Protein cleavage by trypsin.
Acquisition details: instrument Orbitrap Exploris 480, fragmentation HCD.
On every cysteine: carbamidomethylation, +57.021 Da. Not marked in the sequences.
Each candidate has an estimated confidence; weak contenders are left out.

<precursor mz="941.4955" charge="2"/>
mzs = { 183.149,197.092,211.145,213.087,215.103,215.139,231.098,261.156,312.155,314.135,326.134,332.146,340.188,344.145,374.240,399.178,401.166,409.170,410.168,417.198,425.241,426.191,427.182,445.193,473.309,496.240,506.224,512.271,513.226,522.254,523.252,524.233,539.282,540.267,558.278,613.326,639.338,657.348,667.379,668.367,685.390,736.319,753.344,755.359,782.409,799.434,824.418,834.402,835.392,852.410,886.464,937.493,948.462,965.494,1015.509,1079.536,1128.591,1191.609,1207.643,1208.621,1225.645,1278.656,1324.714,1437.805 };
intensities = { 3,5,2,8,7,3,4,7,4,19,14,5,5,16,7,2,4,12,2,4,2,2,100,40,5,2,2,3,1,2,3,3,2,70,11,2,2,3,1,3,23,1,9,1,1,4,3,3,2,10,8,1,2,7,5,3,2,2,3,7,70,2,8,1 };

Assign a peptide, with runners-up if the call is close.
[+42.0106]-ATETLVPLESNPDVLNK 0.99

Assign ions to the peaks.
PL-CO internal 183.149
b2-H2O 197.092
PL internal 211.145
PD internal 213.087
b2 215.103
TL internal 215.139
TE internal 231.098
y2 261.156
PDV internal 312.155
TET-H2O internal 314.135
b3-H2O 326.134
TET internal 332.146
PLE internal 340.188
b3 344.145
y3 374.240
a4 417.198
PDVL internal 425.241
b4-H2O 427.182
b4 445.193
y4 473.309
PDVLN internal 539.282
b5-H2O 540.267
b5 558.278
y11²⁺ 613.326
b6-H2O 639.338
b6 657.348
y6-H2O 667.379
y6-NH3 668.367
y6 685.390
y7-NH3 782.409
y7 799.434
y8 886.464
y9 1015.509
y10 1128.591
y11-H2O 1207.643
y11-NH3 1208.621
y11 1225.645
y12 1324.714
y13 1437.805

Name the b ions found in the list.
b2, b3, b4, b5 and b6.

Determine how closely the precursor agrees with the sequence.
The m/z calculates to 941.4938, so the error is +1.8 ppm.

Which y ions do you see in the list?
y2, y3, y4, y6, y7, y8, y9, y10, y11, y12 and y13.

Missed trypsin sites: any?
It has none.